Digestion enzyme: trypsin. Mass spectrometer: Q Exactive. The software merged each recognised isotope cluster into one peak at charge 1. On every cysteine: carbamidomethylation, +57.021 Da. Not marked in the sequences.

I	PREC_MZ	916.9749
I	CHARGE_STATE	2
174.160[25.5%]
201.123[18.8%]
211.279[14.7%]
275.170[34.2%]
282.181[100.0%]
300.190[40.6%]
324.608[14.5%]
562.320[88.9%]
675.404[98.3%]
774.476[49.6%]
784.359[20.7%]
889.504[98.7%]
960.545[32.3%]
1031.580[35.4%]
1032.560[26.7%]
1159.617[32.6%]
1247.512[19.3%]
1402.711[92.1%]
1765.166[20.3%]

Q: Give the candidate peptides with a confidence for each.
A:
1. ISVMGGEQAAN(+0.98)VLSTVQK | almost certain

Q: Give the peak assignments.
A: 282.181 -> b3-H2O | 889.504 -> y8 | 675.404 -> y6 | 1402.711 -> y14 | 562.320 -> y5 | 774.476 -> y7 | 300.190 -> b3 | 1031.580 -> y10 | 275.170 -> y2 | 1159.617 -> y11 | 960.545 -> y9 | 784.359 -> b8-H2O | 201.123 -> b2

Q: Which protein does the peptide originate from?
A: Probable methylcrotonoyl-CoA carboxylase beta chain, mitochondrial (mccc-2, P34385), residues 515 to 532.

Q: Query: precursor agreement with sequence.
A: The calculated m/z comes out at 916.9748, for an error of +0.2 ppm.

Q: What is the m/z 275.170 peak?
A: The peak at m/z 275.170 is assigned to y2, which represents the last 2 residues (QK), charge 1+.